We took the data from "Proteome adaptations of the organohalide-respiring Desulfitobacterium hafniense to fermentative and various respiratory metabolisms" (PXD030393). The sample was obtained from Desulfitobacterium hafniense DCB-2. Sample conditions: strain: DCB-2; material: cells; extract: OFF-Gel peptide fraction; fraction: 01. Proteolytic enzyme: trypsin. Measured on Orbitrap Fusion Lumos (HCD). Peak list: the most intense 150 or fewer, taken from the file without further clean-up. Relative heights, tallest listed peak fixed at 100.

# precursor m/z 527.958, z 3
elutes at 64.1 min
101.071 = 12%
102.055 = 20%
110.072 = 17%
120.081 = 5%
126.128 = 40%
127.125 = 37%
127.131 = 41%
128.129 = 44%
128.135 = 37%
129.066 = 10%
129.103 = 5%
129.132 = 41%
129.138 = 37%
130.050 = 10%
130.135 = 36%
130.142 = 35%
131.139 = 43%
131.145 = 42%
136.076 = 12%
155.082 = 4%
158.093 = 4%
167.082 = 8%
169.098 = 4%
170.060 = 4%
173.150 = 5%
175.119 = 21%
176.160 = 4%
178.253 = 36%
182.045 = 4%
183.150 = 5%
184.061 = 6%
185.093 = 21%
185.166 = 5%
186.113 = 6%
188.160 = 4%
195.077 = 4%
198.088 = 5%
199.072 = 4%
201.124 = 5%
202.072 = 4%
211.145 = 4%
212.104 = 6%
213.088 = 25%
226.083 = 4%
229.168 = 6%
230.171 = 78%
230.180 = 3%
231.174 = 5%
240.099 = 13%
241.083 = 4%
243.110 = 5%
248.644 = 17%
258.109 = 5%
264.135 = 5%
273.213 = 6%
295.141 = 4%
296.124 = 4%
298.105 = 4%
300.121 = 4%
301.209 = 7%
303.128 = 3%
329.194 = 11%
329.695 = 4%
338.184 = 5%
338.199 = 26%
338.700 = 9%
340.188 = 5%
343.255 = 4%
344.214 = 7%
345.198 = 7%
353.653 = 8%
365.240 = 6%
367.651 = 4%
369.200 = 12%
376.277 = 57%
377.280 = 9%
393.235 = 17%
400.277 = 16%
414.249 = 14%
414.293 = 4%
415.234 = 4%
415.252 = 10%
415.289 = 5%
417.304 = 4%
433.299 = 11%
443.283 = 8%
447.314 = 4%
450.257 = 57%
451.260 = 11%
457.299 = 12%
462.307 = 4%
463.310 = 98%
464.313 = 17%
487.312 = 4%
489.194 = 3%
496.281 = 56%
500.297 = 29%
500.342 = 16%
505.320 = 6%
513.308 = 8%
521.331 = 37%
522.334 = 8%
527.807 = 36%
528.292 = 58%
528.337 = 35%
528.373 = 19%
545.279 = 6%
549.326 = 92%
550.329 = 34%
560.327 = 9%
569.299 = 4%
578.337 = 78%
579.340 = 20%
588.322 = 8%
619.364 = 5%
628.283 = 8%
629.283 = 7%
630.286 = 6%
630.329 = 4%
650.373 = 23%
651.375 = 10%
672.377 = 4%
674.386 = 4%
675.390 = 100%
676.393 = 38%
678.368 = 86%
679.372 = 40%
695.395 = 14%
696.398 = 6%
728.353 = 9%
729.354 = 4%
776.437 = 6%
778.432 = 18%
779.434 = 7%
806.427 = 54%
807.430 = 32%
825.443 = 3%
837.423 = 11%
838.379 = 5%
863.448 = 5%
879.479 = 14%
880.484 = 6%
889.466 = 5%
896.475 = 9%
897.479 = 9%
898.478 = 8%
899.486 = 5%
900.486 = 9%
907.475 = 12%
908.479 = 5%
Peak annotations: [(376.277, "y1"), (463.310, "y2"), (578.337, "y3"), (675.390, "y4"), (338.199, "y4++"), (776.437, "y5"), (393.235, "b1"), (450.257, "b2"), (549.326, "b3"), (678.368, "b4"), (806.427, "b5"), (907.475, "b6"), (560.327, "y3-H2O"), (329.194, "y4-H2O++"), (889.466, "b6-H2O"), (365.240, "a1"), (521.331, "a3"), (650.373, "a4"), (778.432, "a5"), (879.479, "a6"), (185.093, "int. PD-CO"), (213.088, "int. PD"), (240.099, "int. EQ-H2O"), (258.109, "int. EQ"), (300.121, "int. PDS"), (101.071, "immonium Q"), (102.055, "immonium E"), (136.076, "immonium Y"), (230.171, "intact tag"), (126.128, "tag reporter"), (127.125, "tag reporter"), (127.131, "tag reporter"), (128.129, "tag reporter"), (128.135, "tag reporter"), (129.132, "tag reporter"), (129.138, "tag reporter"), (130.135, "tag reporter"), (130.142, "tag reporter"), (131.139, "tag reporter"), (131.145, "tag reporter"), (231.174, "intact tag M+1"), (329.695, "y4-H2O++ M+1"), (338.700, "y4++ M+1"), (377.280, "y1 M+1"), (451.260, "b2 M+1"), (464.313, "y2 M+1"), (522.334, "a3 M+1"), (550.329, "b3 M+1"), (579.340, "y3 M+1"), (651.375, "a4 M+1"), (676.393, "y4 M+1"), (679.372, "b4 M+1"), (779.434, "a5 M+1"), (807.430, "b5 M+1"), (880.484, "a6 M+1"), (908.479, "b6 M+1")]
Sequence: (tmt)-YGVEQTPDSK(tmt), probability 0.99
PTMs: a TMT 6/10/11-plex tag on the N-terminus and a TMT 6/10/11-plex tag on K10
Calculated mass: 1580.8452 Da
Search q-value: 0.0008
Order not shown by the fragments: none